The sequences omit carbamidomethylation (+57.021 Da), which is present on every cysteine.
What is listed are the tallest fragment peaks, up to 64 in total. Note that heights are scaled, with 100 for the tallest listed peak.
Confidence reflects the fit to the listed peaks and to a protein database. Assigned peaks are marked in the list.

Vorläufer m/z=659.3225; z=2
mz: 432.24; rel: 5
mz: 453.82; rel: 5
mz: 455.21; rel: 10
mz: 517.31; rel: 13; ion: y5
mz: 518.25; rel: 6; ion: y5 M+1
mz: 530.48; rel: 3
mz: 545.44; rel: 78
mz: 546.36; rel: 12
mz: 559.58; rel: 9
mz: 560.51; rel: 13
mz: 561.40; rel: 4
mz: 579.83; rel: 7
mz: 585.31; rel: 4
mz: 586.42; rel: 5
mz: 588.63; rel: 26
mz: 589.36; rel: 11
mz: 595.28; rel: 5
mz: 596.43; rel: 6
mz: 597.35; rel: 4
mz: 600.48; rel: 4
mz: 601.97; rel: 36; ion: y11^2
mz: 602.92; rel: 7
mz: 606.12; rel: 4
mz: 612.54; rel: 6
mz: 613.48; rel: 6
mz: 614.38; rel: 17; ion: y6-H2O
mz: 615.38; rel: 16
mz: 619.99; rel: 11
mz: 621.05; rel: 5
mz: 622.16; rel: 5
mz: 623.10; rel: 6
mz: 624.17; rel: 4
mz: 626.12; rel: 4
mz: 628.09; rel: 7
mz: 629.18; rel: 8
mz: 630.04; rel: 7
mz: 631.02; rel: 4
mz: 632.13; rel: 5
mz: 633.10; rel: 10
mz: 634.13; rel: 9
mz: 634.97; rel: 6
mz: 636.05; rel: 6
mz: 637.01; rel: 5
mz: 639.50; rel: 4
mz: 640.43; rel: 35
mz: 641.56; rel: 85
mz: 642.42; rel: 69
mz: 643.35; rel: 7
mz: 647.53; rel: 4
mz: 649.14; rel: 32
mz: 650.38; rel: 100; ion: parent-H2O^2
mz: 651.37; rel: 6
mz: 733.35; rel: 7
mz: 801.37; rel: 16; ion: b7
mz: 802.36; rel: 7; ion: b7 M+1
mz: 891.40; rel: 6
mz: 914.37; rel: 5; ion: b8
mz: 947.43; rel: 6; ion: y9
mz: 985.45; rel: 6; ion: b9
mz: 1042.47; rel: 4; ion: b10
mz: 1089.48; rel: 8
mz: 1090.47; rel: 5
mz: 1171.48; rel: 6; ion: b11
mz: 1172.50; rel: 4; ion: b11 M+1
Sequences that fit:
* DRVPMSDLAGEK - tentative, 40%
* DRVPM(ox)GELAGEK - tentative, 40%
Precursor neutral mass: 1316.630 Da

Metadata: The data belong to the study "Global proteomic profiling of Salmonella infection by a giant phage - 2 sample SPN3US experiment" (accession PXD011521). Cleavage enzyme: trypsin. Tandem mass spectra were obtained on LTQ Orbitrap Velos. Expect fragment mass errors of up to 0.5 m/z.